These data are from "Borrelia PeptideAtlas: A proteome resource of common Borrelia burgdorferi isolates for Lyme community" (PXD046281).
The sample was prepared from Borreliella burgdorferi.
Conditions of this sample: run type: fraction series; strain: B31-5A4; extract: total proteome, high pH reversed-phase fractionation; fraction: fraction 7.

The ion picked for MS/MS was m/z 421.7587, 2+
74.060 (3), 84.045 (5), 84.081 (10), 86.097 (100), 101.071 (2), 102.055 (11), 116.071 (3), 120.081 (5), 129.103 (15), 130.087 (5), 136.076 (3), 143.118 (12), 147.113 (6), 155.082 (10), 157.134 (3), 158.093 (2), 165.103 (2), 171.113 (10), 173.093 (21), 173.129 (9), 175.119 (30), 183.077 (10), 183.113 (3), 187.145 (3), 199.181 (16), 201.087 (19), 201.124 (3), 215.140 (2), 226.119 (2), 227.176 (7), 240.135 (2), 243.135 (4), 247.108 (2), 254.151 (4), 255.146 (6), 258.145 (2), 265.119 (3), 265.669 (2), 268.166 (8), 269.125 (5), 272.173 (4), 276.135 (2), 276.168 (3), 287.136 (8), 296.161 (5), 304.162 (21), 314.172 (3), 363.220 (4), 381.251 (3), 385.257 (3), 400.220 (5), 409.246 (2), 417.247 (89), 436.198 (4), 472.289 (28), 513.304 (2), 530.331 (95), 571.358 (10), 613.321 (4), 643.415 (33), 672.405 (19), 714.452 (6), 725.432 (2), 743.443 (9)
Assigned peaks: y(1) 175.12; y(2) 304.16; y(3) 417.25; y(4) 530.33; y(4)++ 265.67; y(6) 672.41; b(1) 171.11; y(1)-NH3 158.09; y(2)-NH3 287.14; y(3)-NH3 400.22; y(4)-NH3 513.30; b(3)-NH3 296.16; b(4)-NH3 409.25; a(1) 143.12; int(LI-CO) 199.18; int(IE-CO) 215.14; int(LI) 227.18; int(IE) 243.14; imm. E-H2O 84.05; imm. K-NH3 84.08; imm. L/I 86.10; imm. E 102.06
ID: [Acetyl]-KAALIER
How sure: 0.99
Measured neutral mass: 841.503 Da